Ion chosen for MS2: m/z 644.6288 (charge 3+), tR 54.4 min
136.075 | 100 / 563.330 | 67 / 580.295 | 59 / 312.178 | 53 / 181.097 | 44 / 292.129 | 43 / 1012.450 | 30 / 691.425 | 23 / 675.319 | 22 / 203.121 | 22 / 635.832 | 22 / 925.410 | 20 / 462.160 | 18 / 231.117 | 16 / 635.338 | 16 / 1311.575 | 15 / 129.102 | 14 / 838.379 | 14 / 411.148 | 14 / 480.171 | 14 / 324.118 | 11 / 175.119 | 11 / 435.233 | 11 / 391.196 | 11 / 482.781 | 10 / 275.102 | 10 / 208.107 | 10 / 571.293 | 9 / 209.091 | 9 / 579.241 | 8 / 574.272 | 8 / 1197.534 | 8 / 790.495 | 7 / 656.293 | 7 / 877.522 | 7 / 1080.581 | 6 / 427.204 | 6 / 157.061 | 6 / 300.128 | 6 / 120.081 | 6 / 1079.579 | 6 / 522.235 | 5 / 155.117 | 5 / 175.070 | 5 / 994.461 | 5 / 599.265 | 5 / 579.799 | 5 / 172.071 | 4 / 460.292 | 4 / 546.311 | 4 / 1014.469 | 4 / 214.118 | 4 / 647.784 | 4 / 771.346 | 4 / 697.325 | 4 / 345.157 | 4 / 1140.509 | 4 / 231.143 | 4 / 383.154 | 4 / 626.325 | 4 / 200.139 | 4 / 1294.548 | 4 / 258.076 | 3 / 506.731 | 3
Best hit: YQVMVNGQSSYTFDHR (0.99)
Theoretical neutral mass: 1930.8632 Da; Intensity explained: 51%; Bonds covered: 14 of 15; Protein: Galectin-10 (CLC, Q05315); Measured neutral mass: 1930.865 Da; Residues whose order the peaks leave open: Y1-Q2
Labelled peaks: Y immonium (136.075), y2 (312.178), b2 (292.129), y8 (1012.450), y5 (675.319), VM-CO internal (203.121), y7 (925.410), VM internal (231.117), y11 (1311.575), y6 (838.379), y1 (175.119), b3 (391.196), b2-NH3 (275.102), y4 (574.272), y10 (1197.534), y11++ (656.293), y3 (427.204), SS-H2O internal (157.061), NGQ internal (300.128), F immonium (120.081), b4 (522.235), SS internal (175.070), y10++ (599.265), NG internal (172.071), VN internal (214.118), y11-NH3++ (647.784), y13++ (771.346), MVN internal (345.157), y9 (1140.509), y11-NH3 (1294.548), y8++ (506.731)

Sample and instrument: The origin of the sample is Homo sapiens. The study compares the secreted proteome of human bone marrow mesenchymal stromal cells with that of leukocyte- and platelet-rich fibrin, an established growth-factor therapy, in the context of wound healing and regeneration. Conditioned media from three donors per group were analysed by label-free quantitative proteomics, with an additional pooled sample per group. Sample conditions: material: L-PRF conditioned medium; extract: conditioned medium, 3 kDa ultrafiltration. The digest was prepared with trypsin. Fragment spectra were generated by HCD and measured on LTQ Orbitrap Elite.